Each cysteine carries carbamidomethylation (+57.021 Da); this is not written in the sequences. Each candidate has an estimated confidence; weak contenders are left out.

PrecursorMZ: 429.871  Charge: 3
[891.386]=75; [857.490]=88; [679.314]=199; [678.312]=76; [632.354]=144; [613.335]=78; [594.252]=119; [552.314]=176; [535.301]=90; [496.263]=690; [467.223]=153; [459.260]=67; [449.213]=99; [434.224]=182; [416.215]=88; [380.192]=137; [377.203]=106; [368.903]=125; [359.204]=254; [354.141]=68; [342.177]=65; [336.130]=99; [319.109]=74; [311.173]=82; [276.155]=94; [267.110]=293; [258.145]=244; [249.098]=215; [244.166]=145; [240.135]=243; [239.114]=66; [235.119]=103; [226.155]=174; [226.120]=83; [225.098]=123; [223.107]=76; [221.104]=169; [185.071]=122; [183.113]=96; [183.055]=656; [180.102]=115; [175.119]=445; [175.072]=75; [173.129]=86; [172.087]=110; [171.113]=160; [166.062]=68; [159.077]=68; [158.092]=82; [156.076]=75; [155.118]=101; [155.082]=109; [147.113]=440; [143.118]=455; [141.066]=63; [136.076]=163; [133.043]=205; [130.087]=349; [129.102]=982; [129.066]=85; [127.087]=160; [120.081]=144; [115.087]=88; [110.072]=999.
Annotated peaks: y1 +K at 147.113, y2 +E at 276.155, y3 +T at 377.203, y4 +G at 434.224, y5 +C at 594.252, b3 +IEH at 380.192, b4 +S at 467.223, y1-H2O at 129.102, y1-NH3 at 130.087, y2-H2O at 258.145, y3-H2O^2+ at 180.102, y4-H2O at 416.215, y8-NH3 at 891.386, b4-H2O at 449.213, internal-CGT at 319.109, internal-EHS-H2O at 336.130, internal-EHS at 354.141, immonium H at 110.072, immonium C(cam) at 133.043
Matches:
1. IEHSLNCGTEK, probability 99%
Modified residues: only the fixed ones | Molecular formula: C52H86N16O20S | Matched intensity: 39% | Cleavages seen: 7 of 10 | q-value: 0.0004 | Precursor neutral mass: 1286.591 Da

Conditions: Species listed for the study: Spodoptera frugiperda and Trichoplusia ni. Sample conditions: strain: Sf21; material: cells; extract: tryptic peptides, high pH reversed-phase prefractionated; method: MaxQuant Andromeda peak list, HCD FTMS. Enzyme used for proteolysis: trypsin. Where isotope peaks gave a fragment's charge, it was converted to its singly charged m/z.